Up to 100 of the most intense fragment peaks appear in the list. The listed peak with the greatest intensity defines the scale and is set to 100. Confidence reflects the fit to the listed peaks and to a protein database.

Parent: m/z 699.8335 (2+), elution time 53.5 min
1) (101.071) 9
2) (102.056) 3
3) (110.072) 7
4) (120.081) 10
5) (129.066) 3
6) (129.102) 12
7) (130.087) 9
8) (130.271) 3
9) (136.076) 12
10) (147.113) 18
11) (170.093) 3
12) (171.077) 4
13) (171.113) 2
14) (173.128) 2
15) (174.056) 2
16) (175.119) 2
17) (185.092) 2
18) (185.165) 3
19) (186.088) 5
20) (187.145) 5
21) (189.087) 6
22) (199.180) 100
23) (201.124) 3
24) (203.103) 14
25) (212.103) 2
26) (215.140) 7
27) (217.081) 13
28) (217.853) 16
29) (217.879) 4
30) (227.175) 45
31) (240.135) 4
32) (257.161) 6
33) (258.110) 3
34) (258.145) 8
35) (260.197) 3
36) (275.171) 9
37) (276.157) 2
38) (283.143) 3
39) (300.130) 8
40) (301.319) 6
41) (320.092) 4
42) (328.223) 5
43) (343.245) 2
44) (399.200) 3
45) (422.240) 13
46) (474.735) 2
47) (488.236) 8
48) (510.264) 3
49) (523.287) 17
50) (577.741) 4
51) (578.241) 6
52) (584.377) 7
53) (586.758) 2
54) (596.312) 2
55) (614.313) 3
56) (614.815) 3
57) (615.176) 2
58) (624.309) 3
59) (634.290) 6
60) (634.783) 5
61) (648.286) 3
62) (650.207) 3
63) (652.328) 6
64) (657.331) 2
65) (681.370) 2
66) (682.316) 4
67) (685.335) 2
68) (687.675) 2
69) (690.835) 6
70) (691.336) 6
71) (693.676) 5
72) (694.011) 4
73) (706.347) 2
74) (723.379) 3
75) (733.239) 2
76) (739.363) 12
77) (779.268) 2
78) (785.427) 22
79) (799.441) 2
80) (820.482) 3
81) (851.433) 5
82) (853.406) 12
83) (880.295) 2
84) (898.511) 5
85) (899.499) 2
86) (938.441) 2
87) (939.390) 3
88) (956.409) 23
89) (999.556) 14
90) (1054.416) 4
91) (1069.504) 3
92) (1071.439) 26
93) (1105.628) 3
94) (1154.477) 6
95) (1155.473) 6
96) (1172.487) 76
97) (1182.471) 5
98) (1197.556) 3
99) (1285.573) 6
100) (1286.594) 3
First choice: LLTDCNSETFQK - 0.99
Modifications: none
Chemical formula: C59H95N15O22S
Mass error: +2.0 ppm
Intensity explained: 63%
Bonds covered: 11 of 11
Protein match: Vacuolar protein sorting-associated protein 53 homolog (Vps53, Q8CCB4)
Residues: 760-771
Species: Mus musculus
Measured neutral mass: 1397.652 Da
Order not shown by the fragments: none
Peak identities: imm Q (101.071), imm E (102.056), imm F (120.081), y1-H2O+ (129.102), y1-NH3+ (130.087), y1+ (147.113), internal LT-CO (187.145), internal TD-CO (189.087), a2+ (199.180), internal LT (215.140), internal TD (217.081), b2+ (227.175), y2-H2O+ (257.161), y2-NH3+ (258.145), y2+ (275.171), internal TDC (320.092), b3+ (328.223), y3+ (422.240), y4+ (523.287), y10-H2O++ (577.741), y11-H2O++ (634.290), y5+ (652.328), y6+ (739.363), y7+ (853.406), y8-NH3+ (939.390), y8+ (956.409), y9-NH3+ (1054.416), y9+ (1071.439), y10-H2O+ (1154.477), y10-H2O+ 13C (1155.473), y10+ (1172.487), y11+ (1285.573)

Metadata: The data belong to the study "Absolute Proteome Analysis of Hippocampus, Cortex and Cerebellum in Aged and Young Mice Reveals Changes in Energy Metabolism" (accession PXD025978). Species of origin: Mus musculus. Sample details: strain: C57BL/10J; extract: SDS lysate, MED FASP LysC and trypsin digest. Proteolysis was carried out with trypsin. Acquisition details: instrument Q Exactive HF, fragmentation HCD.